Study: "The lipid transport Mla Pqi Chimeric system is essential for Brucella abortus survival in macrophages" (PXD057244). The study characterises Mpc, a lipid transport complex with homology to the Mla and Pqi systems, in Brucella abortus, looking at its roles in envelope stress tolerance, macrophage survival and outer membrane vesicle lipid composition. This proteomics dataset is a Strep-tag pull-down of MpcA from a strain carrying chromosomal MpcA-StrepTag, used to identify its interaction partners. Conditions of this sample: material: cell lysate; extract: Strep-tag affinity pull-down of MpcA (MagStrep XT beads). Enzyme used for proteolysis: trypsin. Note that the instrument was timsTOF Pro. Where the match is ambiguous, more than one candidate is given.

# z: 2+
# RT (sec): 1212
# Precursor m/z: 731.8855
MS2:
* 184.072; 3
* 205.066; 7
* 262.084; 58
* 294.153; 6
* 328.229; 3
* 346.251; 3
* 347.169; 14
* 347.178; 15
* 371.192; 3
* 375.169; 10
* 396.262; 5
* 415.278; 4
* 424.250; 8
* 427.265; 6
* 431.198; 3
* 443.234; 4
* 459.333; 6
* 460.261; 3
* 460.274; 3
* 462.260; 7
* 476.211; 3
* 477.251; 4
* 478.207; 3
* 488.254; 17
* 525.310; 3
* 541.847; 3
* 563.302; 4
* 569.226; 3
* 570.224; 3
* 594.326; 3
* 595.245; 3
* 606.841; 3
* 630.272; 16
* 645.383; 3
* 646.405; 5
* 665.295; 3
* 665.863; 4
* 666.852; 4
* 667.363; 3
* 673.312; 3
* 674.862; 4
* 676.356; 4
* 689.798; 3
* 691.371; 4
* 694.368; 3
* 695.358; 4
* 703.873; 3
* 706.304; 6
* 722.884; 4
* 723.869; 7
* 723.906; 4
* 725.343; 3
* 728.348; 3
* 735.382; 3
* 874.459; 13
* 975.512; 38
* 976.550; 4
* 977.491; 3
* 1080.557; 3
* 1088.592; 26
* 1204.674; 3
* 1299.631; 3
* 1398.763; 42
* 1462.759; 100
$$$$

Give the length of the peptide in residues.
Residues: 14.

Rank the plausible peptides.
GGM[+15.9949]ILTNDADIAKK
ID confidence: 99%

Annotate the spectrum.
262.084 (b3); 346.251 (y3); 371.192 (internal ADIA); 375.169 (b4); 459.333 (y4); 460.261 (a5); 488.254 (b5); 645.383 (y6); 665.863 (y12-H2O(2+)); 674.862 (y12(2+)); 694.368 (y13-H2O(2+)); 722.884 (p-H2O(2+)); 874.459 (y8); 975.512 (y9); 1088.592 (y10); 1299.631 (b13-NH3); 1462.759 (p)

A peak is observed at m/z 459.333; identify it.
The ion at m/z 459.333 is y4, corresponding to the last 4 residues (IAKK), charge 1+.